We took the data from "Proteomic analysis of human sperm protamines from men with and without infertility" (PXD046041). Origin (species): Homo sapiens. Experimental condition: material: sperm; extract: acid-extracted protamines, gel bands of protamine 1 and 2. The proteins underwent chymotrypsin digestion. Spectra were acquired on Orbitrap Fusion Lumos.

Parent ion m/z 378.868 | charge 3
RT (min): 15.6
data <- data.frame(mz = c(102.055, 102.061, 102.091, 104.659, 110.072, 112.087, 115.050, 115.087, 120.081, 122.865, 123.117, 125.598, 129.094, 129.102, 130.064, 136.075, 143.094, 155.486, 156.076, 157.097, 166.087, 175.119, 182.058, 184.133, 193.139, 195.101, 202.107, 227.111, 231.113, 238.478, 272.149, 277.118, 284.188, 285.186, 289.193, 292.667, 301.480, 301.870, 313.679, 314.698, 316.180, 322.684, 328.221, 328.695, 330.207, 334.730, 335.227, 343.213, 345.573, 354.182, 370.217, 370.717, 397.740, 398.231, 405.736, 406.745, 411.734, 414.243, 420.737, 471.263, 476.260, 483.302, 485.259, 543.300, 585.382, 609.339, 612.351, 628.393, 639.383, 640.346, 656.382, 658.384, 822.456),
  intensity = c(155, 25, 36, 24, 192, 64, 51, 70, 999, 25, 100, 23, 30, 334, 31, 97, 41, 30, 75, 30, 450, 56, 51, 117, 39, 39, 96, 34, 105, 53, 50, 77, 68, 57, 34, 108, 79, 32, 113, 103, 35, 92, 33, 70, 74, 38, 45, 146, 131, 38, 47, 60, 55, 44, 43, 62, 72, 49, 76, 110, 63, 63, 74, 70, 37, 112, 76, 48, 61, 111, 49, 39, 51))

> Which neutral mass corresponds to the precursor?
With 1.00728 as the proton mass, (m/z − 1.00728) × 3 = 1133.582 Da.

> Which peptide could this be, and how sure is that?
* GGSKGRLPSEF (very high)

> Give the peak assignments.
- immonium E, 102.06
- immonium R-NH3, 112.09
- b2, 115.05
- immonium F, 120.08
- y1, 166.09
- y2-H2O, 277.12
- b7^2+, 328.70
- b9-H2O^2+, 411.73
- b9^2+, 420.74
- b10-H2O^2+, 476.26
- b10^2+, 485.26
- b6, 543.30
- b7, 656.38
- b9-H2O, 822.46

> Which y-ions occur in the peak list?
y1.

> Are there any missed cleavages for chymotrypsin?
No missed sites.